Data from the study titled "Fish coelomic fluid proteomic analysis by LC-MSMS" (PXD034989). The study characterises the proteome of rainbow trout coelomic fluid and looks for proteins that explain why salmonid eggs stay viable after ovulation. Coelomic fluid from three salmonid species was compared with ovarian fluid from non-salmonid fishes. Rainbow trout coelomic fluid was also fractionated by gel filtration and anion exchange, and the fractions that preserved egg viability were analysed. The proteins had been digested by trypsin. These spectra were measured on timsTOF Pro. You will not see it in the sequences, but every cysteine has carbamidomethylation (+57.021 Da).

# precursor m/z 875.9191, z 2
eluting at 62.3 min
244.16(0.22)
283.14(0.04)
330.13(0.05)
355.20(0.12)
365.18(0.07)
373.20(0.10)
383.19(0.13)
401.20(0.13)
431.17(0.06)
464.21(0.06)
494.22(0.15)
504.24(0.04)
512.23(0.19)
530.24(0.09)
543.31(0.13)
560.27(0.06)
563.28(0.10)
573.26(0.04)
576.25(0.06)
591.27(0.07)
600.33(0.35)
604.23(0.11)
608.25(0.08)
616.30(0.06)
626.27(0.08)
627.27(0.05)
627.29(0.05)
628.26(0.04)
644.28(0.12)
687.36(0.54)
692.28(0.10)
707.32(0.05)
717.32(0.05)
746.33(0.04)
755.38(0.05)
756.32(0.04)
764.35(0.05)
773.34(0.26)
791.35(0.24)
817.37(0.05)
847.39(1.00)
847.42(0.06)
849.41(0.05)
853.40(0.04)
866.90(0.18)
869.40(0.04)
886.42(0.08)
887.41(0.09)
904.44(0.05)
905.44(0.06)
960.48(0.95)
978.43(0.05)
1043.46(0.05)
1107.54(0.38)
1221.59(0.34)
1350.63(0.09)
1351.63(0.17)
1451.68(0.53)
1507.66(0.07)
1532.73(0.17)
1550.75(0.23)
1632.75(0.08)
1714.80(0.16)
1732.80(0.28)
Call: EAVTENFLCSGGIEPK (99%)
Mods: only the fixed ones | Cleavages seen: 12 of 15 | Protein match: C3/C5 convertase (LOC113038496, A0A6P6IVN0) | Protein positions: 657-672 | Observed mass: 1749.824 Da | Residues whose order the peaks leave open: E1-A2, G12-I13, P15-K16
Identified fragments: 244.16 -> y2 | 355.20 -> y3-H2O | 373.20 -> y3 | 383.19 -> b4-H2O | 401.20 -> b4 | 504.24 -> internal ENFL | 512.23 -> b5-H2O | 530.24 -> b5 | 543.31 -> y5 | 600.33 -> y6 | 626.27 -> b6-H2O | 627.27 -> b6-NH3 | 644.28 -> b6 | 687.36 -> y7 | 773.34 -> b7-H2O | 791.35 -> b7 | 847.39 -> y8 | 866.90 -> precursor-H2O++ | 886.42 -> b8-H2O | 887.41 -> b8-NH3 | 904.44 -> b8 | 960.48 -> y9 | 1107.54 -> y10 | 1221.59 -> y11 | 1350.63 -> y12 | 1451.68 -> y13 | 1507.66 -> b14 | 1532.73 -> y14-H2O | 1550.75 -> y14